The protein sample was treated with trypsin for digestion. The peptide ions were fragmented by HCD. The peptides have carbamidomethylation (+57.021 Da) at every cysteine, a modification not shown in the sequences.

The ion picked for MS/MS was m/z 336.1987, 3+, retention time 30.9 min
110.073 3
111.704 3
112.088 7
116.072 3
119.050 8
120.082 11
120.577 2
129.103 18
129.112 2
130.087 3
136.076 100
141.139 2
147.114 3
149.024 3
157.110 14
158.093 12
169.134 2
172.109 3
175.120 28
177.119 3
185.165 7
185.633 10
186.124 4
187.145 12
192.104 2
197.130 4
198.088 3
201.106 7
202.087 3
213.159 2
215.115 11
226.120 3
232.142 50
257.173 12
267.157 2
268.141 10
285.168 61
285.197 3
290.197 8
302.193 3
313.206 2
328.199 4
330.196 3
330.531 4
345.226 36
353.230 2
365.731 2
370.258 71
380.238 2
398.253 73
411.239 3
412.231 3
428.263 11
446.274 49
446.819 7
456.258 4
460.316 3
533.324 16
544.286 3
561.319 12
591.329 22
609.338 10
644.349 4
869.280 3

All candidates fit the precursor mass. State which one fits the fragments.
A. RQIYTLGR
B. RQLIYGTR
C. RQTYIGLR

RQIYTLGR, listed as A. Number of matched b and y ions: 8 for A, 4 for B and 3 for C.

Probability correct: 99%
Ions assigned: 112.088 [imm. R-NH3] | 129.112 [a1] | 136.076 [imm. Y] | 157.110 [y1-H2O] | 158.093 [y1-NH3] | 175.120 [y1] | 215.115 [y2-NH3] | 232.142 [y2] | 257.173 [a2] | 267.157 [b2-H2O] | 268.141 [b2-NH3] | 285.168 [b2] | 328.199 [y3-NH3] | 330.196 [parent-H2O+++] | 345.226 [y3] | 370.258 [a3] | 380.238 [b3-H2O] | 398.253 [b3] | 428.263 [y4-H2O] | 446.274 [y4] | 533.324 [a4] | 544.286 [b4-NH3] | 561.319 [b4] | 591.329 [y5-H2O] | 609.338 [y5] | 644.349 [b5-H2O]